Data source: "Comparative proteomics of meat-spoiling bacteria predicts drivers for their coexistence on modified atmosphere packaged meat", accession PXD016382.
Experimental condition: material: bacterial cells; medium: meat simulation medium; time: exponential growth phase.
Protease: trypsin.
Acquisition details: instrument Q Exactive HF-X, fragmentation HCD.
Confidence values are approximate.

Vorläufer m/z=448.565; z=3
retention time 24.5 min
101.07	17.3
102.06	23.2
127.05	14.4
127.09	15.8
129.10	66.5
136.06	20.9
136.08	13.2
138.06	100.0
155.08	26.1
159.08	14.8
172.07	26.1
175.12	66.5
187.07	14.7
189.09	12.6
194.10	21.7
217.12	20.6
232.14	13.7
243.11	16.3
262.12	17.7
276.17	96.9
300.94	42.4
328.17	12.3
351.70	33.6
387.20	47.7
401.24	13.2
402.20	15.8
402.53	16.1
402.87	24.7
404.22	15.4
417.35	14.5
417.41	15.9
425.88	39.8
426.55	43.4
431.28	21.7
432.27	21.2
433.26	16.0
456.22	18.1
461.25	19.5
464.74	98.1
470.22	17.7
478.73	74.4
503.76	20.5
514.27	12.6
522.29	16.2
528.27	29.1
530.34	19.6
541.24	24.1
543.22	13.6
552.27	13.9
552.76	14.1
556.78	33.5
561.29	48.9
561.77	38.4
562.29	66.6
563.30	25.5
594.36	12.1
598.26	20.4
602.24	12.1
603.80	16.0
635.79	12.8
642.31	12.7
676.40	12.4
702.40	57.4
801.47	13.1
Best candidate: NGENQVGDVAK(cam)R [0.70]; none of these [0.30]
Measured neutral mass: 1342.673 Da
Interpreted peaks: 175.12 y1 | 431.28 y3 | 530.34 y4 | 702.40 y6 | 351.70 y6^2 | 801.47 y7 | 401.24 y7^2 | 522.29 y9^2 | 172.07 b2 | 543.22 b5 | 101.07 imm. Q | 102.06 imm. E